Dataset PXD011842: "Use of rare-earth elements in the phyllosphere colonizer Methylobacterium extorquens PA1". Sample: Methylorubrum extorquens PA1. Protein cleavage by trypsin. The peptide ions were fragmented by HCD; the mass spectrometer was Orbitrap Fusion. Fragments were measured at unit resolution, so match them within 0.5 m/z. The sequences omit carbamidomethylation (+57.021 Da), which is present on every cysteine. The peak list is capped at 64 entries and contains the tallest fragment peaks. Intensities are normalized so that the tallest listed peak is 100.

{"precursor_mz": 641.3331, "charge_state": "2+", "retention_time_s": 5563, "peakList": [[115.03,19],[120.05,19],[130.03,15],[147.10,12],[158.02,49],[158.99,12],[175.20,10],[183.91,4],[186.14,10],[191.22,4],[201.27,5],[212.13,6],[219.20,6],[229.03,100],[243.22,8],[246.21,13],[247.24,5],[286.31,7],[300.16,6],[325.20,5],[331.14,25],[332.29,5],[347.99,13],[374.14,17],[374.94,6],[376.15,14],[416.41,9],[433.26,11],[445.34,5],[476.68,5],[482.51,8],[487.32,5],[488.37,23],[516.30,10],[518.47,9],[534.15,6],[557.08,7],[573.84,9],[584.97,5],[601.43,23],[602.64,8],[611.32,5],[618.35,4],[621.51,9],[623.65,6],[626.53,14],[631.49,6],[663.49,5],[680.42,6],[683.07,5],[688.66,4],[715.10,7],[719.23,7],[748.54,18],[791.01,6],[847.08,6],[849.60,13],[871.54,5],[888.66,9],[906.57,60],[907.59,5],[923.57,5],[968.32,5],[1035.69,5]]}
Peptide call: [+43.0058]-NAFGTFLNGAVK
Reliability: 0.90
Modified residues: carbamylation on the N-terminus | Molecular formula: C58H88N16O17 | Share of listed intensity explained: 60%
Explained peaks: 120.05: imm F | 130.03: a1 | 147.10: y1 | 158.02: b1 | 201.27: a2 | 212.13: b2-NH3 | 229.03: b2 | 246.21: y2 | 300.16: y3-NH3 | 374.14: y4 | 376.15: b3 | 416.41: y8-H2O++ or b4-NH3 | 433.26: b4 | 488.37: y5 | 516.30: b5-H2O | 518.47: y10-H2O++ | 534.15: b5 | 601.43: y6 | 748.54: y7 | 849.60: y8 | 906.57: y9 | 907.59: y9 13C | 1035.69: y10-H2O